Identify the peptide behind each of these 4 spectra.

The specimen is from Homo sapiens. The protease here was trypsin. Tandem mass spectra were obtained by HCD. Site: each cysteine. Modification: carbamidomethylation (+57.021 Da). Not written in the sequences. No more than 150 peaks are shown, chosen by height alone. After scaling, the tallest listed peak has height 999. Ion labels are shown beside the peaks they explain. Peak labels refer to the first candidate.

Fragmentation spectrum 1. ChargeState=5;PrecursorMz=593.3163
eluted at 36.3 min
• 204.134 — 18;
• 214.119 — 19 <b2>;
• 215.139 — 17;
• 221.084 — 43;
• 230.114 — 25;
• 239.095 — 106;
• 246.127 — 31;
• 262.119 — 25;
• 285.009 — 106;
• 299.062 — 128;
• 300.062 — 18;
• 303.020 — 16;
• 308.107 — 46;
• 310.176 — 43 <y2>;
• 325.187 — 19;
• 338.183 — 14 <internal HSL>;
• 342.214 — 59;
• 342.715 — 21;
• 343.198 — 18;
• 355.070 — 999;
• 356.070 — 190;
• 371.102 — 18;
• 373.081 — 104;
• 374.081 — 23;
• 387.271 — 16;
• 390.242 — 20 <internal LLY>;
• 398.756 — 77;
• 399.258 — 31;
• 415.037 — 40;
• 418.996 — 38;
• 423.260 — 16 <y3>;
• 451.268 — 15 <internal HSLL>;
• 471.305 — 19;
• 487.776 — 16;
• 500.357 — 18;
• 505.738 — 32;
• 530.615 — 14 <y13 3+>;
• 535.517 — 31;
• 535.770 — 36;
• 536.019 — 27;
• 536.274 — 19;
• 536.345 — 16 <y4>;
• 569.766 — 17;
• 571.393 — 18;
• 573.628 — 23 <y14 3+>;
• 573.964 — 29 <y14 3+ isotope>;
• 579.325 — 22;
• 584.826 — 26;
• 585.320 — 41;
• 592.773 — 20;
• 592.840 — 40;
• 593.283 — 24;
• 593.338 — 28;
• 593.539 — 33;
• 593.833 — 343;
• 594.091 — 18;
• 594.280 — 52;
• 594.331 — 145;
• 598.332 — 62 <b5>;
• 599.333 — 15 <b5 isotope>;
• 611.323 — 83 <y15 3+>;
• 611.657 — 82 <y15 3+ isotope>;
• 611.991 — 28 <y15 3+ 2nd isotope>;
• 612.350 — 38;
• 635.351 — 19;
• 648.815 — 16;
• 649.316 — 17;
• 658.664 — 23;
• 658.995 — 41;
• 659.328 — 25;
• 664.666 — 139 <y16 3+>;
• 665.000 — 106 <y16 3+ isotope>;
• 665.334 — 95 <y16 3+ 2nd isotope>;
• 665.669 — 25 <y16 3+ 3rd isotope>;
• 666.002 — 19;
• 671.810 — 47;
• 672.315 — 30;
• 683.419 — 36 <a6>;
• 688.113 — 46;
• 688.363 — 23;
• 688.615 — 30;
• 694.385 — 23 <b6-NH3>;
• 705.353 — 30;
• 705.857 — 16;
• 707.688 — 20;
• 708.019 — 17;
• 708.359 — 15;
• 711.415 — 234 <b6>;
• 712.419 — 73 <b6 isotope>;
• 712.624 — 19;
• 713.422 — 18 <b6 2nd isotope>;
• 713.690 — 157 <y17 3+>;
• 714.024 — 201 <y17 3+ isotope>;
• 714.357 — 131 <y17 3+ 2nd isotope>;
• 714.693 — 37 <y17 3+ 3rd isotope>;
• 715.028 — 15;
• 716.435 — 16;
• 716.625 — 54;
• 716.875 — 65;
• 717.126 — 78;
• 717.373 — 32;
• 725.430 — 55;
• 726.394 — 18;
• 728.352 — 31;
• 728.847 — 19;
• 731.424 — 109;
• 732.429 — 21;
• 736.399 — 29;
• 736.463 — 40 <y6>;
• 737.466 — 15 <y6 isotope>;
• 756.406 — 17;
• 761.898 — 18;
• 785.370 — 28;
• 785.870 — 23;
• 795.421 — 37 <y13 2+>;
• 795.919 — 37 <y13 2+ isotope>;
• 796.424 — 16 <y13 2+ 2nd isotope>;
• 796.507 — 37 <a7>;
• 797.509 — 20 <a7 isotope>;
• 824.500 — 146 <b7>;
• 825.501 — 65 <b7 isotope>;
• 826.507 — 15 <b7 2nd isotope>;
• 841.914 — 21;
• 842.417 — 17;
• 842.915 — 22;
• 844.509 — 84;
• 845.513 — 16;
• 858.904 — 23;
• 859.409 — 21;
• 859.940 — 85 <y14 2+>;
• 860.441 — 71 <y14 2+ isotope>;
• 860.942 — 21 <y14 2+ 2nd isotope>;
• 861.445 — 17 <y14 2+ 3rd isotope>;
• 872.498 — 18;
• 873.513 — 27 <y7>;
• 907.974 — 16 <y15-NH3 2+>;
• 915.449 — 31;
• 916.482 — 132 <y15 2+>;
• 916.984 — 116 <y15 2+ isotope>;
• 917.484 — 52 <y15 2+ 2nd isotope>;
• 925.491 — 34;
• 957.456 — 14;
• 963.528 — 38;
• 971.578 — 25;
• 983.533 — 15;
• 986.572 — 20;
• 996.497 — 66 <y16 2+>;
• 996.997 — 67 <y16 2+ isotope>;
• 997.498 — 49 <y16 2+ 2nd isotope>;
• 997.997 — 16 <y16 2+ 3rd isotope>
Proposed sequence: VNLRDLIFCLENERETSHSLLLYK
Confidence: near certain
Precursor mass error: +2.3 ppm
Intensity explained: 38%
Taxon: Homo sapiens
Observed mass: 2961.545 Da
Residues whose order the peaks leave open: V1-N2, L3-D5, N12-S17, S19-L20, Y23-K24

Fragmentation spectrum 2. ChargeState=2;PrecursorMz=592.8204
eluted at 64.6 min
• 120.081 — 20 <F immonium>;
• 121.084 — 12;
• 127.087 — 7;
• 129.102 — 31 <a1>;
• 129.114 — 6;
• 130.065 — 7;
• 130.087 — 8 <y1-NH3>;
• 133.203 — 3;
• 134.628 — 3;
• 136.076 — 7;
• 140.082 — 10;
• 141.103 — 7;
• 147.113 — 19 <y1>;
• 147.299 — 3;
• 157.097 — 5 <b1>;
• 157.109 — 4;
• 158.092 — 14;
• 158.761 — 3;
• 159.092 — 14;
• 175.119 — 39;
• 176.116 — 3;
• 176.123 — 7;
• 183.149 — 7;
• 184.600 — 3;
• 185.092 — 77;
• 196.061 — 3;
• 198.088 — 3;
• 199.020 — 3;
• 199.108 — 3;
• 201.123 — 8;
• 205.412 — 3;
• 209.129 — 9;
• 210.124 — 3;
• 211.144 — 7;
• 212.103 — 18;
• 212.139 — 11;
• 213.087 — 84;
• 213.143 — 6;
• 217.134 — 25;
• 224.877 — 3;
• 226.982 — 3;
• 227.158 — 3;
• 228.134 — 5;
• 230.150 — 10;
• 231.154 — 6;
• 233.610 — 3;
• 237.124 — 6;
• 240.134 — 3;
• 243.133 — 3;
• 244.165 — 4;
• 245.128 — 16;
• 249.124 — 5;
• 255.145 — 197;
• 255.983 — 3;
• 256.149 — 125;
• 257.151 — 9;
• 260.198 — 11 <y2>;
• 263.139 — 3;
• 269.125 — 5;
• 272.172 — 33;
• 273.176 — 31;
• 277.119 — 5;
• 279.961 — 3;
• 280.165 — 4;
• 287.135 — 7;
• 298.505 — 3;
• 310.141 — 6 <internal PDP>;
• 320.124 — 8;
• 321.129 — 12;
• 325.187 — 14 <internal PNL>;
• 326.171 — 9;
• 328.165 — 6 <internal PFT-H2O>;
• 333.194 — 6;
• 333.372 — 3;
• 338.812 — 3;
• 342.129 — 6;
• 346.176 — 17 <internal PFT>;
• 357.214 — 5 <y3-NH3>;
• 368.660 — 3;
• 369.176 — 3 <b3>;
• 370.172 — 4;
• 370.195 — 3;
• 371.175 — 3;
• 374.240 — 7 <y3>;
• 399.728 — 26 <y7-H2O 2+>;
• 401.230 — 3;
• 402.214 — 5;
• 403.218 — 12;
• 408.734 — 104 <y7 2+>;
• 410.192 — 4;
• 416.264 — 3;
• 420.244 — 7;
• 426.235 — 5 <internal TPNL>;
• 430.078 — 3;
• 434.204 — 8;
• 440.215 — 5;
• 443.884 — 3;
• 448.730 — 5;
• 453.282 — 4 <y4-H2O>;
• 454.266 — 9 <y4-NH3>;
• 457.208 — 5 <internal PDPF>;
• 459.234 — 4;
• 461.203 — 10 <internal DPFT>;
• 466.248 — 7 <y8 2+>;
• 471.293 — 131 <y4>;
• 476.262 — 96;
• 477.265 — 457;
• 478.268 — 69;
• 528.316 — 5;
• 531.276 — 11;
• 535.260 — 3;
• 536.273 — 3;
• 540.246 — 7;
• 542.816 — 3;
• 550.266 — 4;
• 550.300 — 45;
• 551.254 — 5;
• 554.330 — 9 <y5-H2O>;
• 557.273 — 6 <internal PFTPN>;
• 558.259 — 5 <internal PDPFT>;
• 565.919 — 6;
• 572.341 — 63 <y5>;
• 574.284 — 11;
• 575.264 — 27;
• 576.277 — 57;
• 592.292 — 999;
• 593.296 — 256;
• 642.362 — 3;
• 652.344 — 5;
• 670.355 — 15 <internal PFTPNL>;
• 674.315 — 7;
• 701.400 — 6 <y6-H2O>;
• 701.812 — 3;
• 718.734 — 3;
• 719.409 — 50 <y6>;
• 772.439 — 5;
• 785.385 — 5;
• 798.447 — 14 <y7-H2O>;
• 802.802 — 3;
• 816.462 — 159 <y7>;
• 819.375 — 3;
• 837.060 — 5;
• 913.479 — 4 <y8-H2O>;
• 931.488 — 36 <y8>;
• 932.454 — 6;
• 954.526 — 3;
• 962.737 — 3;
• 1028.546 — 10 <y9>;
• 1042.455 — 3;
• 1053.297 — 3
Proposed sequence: [Carbamyl]-LPDPFTPNLK
Confidence: near certain
Precursor mass error: +2.1 ppm
Intensity explained: 21%
Taxon: Homo sapiens
Observed mass: 1183.626 Da
Residues whose order the peaks leave open: none

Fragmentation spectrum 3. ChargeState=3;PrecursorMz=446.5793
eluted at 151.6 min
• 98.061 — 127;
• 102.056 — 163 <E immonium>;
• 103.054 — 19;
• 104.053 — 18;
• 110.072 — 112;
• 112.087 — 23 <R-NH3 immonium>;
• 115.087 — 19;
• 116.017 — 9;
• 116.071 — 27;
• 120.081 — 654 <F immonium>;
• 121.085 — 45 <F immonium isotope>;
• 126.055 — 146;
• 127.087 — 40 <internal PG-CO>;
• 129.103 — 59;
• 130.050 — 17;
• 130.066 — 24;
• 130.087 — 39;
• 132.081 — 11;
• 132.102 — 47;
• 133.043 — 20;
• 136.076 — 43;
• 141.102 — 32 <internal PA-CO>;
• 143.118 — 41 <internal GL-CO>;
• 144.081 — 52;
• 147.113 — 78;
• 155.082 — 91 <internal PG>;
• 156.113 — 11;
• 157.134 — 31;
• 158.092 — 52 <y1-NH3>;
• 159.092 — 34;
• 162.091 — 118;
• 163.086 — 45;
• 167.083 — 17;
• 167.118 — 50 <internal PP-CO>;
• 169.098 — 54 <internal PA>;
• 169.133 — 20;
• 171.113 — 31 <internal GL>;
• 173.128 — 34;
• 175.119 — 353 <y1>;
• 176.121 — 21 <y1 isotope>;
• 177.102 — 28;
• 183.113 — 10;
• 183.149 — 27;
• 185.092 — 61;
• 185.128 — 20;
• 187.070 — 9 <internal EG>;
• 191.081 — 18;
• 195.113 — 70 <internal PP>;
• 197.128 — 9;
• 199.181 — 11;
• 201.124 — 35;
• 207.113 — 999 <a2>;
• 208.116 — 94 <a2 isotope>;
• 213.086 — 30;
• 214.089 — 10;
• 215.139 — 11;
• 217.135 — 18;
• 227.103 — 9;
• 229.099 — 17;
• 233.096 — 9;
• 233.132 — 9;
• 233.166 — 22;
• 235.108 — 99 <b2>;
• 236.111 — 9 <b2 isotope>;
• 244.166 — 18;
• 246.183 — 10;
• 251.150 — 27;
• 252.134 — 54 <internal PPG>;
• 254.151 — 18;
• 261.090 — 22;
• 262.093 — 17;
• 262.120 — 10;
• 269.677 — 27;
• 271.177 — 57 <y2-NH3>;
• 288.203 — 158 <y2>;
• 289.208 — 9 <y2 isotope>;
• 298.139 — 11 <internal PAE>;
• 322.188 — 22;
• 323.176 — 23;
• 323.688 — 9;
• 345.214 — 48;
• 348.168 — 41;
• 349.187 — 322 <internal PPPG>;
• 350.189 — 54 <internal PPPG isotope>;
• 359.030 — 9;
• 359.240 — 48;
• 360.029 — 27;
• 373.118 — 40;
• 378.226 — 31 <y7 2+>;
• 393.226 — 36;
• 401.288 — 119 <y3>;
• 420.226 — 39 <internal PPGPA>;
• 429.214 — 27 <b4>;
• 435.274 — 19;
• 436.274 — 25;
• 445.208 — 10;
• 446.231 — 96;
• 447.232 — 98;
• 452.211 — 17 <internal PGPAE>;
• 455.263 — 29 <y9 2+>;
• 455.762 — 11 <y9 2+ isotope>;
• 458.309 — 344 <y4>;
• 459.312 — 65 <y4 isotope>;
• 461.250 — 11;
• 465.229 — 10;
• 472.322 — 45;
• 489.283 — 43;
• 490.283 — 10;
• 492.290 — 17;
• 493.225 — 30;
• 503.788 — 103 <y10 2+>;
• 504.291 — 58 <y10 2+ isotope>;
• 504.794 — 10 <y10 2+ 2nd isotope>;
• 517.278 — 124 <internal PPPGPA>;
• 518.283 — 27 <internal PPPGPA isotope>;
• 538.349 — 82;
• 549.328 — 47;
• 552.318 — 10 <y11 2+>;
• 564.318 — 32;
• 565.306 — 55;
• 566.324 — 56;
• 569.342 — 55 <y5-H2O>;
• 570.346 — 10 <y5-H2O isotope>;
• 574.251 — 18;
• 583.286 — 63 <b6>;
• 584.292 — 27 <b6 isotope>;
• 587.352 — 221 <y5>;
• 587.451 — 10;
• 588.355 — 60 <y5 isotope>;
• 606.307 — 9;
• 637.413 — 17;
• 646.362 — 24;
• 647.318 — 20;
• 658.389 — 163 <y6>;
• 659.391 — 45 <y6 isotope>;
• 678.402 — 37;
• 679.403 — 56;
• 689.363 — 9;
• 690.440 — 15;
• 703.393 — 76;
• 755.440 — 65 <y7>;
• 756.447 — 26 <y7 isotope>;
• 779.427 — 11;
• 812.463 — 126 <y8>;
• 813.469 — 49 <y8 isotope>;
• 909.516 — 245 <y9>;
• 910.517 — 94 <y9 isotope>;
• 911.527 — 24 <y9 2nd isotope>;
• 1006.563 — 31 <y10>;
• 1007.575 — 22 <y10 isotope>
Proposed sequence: SFPPPGPAEGLLR
Confidence: near certain
Precursor mass error: +1.6 ppm
Intensity explained: 67%
Taxon: Homo sapiens
Observed mass: 1336.716 Da
Residues whose order the peaks leave open: S1-F2

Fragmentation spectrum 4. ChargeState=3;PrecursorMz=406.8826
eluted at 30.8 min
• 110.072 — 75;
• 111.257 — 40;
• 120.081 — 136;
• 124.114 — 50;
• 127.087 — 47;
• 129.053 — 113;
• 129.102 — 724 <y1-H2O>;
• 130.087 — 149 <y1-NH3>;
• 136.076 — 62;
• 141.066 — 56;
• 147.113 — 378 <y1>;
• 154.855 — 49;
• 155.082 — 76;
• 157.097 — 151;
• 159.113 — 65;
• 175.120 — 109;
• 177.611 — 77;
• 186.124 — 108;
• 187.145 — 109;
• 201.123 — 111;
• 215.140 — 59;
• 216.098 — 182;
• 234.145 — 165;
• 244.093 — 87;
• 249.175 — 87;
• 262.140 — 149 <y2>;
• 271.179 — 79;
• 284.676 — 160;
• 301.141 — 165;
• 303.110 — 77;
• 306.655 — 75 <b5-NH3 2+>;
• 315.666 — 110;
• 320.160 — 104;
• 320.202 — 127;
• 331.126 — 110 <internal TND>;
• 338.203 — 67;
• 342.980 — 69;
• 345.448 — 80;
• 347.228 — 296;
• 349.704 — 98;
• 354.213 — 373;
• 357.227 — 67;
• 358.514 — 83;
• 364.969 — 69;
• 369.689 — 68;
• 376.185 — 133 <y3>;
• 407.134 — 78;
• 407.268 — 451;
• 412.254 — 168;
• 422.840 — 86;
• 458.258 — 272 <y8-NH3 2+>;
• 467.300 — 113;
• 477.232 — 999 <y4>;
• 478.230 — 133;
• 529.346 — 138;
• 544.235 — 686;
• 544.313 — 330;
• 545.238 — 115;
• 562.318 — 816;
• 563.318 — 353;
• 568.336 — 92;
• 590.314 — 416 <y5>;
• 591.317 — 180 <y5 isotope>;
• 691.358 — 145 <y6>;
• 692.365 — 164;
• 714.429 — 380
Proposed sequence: [Carbamyl]-ENKITITNDK
Confidence: very likely
Precursor mass error: +0.6 ppm
Intensity explained: 31%
Observed mass: 1217.626 Da
Residues whose order the peaks leave open: E1-I4